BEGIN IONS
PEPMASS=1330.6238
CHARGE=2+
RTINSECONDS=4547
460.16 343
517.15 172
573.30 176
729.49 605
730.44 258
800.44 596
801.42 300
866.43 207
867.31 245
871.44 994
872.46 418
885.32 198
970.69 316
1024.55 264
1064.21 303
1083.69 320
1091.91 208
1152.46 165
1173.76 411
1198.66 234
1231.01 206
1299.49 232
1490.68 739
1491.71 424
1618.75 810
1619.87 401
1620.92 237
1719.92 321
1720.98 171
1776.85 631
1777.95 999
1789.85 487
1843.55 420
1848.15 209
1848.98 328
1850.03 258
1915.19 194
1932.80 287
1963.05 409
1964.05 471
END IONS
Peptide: EANYGYN[+0.9840]AGTGAYEDLVAAGVIDPTK
Certainty: highly likely, 85%
Could also be: EAN[+0.9840]YGYNAGTGAYEDLVAAGVIDPTK - less likely, 5%
The doubt is over which residue is modified.
Mods: deamidation on N7
Monoisotopic mass: 2659.2290 Da
Mass error: +1.5 ppm
Matched intensity: 77%
Bonds covered: 17 of 25
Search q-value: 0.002
Protein match: Chaperonin GroEL (groEL, A0A4Q0T1Q6)
Observed mass: 2659.233 Da
Residues the ladder does not order: E1-A2, G5-Y6, G11-A12, Y13-E14, G20-V21, D23-K26
Interpreted peaks (top candidate): 460.16 -> y4, 517.15 -> b5-H2O, 573.30 -> y5, 729.49 -> y7, 730.44 -> y7 M+1, 800.44 -> y8, 801.42 -> y8 M+1, 866.43 -> b8-H2O, 867.31 -> b8-NH3, 871.44 -> y9, 872.46 -> y9 M+1, 970.69 -> y10, 1024.55 -> b10-H2O, 1083.69 -> y11, 1091.91 -> y22^2, 1152.46 -> b12-H2O, 1173.76 -> y23^2, 1198.66 -> y12, 1231.01 -> y24^2, 1490.68 -> y14, 1491.71 -> y14 M+1, 1618.75 -> y16, 1619.87 -> y16 M+1, 1719.92 -> y17, 1720.98 -> y17 M+1, 1776.85 -> y18, 1789.85 -> b17, 1848.15 -> y19, 1963.05 -> y20, 1964.05 -> y20 M+1

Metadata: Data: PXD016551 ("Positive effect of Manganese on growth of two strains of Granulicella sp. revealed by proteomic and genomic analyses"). Species of origin: Granulicella sp. Recorded for this sample: strain: WH15; genome: CP042596; material: cells (cytosolic protein extract); time: day 4 of growth; medium: PSYL5 medium. Cleaved with trypsin. Precursors were fragmented using CID; instrument: LTQ Orbitrap Velos. Fragment m/z values are accurate only to about 0.5.